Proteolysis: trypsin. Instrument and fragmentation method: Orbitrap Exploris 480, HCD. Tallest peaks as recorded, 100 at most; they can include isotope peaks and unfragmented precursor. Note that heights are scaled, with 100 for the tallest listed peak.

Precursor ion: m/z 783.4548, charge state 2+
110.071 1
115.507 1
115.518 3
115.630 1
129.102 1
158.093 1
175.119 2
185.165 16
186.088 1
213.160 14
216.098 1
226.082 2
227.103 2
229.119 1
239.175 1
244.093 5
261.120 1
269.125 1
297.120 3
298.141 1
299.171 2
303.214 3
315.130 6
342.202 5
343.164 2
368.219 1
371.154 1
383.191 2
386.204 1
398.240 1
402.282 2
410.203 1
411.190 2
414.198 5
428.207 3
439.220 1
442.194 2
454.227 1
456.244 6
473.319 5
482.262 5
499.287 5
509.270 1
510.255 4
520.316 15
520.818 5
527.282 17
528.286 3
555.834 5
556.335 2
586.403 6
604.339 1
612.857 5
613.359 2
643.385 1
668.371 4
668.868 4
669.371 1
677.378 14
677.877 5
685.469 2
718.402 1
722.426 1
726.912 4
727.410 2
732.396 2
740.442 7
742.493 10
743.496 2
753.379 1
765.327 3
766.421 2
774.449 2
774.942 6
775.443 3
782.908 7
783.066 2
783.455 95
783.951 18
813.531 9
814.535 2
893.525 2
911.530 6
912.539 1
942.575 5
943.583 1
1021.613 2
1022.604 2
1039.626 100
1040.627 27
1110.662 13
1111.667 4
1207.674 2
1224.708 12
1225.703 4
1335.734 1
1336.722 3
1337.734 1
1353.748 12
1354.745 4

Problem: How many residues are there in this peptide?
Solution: Peptide length = 15 residues.

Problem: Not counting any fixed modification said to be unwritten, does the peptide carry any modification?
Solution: None.

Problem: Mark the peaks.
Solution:
| m/z | ion |
|---|---|
| 303.214 | y2+ +RK |
| 402.282 | y3+ +V |
| 473.319 | y4+ +A |
| 586.403 | y5+ +L |
| 685.469 | y6+ +V |
| 742.493 | y7+ +G |
| 813.531 | y8+ +A |
| 942.575 | y9+ +E |
| 1039.626 | y10+ +P |
| 520.316 | y10++ |
| 1110.662 | y11+ +A |
| 555.834 | y11++ |
| 1224.708 | y12+ +N |
| 612.857 | y12++ |
| 1353.748 | y13+ +E |
| 677.378 | y13++ |
| 726.912 | y14++ +V |
| 213.160 | b2+ +LV |
| 342.202 | b3+ +E |
| 456.244 | b4+ +N |
| 527.282 | b5+ +A |
| 753.379 | b7+ +PE |
| 129.102 | y1-H2O+ |
| 1021.613 | y10-H2O+ |
| 1022.604 | y10-NH3+ |
| 1207.674 | y12-NH3+ |
| 604.339 | y12-NH3++ |
| 1335.734 | y13-H2O+ |
| 1336.722 | y13-NH3+ |
| 668.371 | y13-H2O++ |
| 718.402 | y14-NH3++ |
| 439.220 | b4-NH3+ |
| 509.270 | b5-H2O+ |
| 510.255 | b5-NH3+ |
| 185.165 | a2+ |
| 499.287 | a5+ |
| 774.449 | prec-H2O++ |
| 774.942 | prec-NH3++ |
| 783.455 | prec++ |
| 158.093 | internal NA-CO |
| 186.088 | internal NA |
| 216.098 | internal EN-CO |
| 226.082 | internal EN-H2O |
| 227.103 | internal PE |
| 229.119 | internal VE |
| 244.093 | internal EN |
| 297.120 | internal ENA-H2O |
| 298.141 | internal APE |
| 315.130 | internal ENA |
| 414.198 | internal VENA |
| 454.227 | internal PEAGV |
| 520.818 | y10++ 13C |
| 528.286 | b5+ 13C |
| 556.335 | y11++ 13C |
| 613.359 | y12++ 13C |
| 668.868 | y13-H2O++ 13C |
| 669.371 | y13-H2O++ 13C2 |
| 677.877 | y13++ 13C |
| 727.410 | y14++ 13C |
| 743.496 | y7+ 13C |
| 775.443 | prec-NH3++ 13C |
| 783.951 | prec++ 13C |
| 814.535 | y8+ 13C |
| 943.583 | y9+ 13C |
| 1040.627 | y10+ 13C |
| 1111.667 | y11+ 13C |
| 1225.703 | y12+ 13C |
| 1337.734 | y13-NH3+ 13C |
| 1354.745 | y13+ 13C |

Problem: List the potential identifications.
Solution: LVENAPEAGVLAVRK, very high, 99%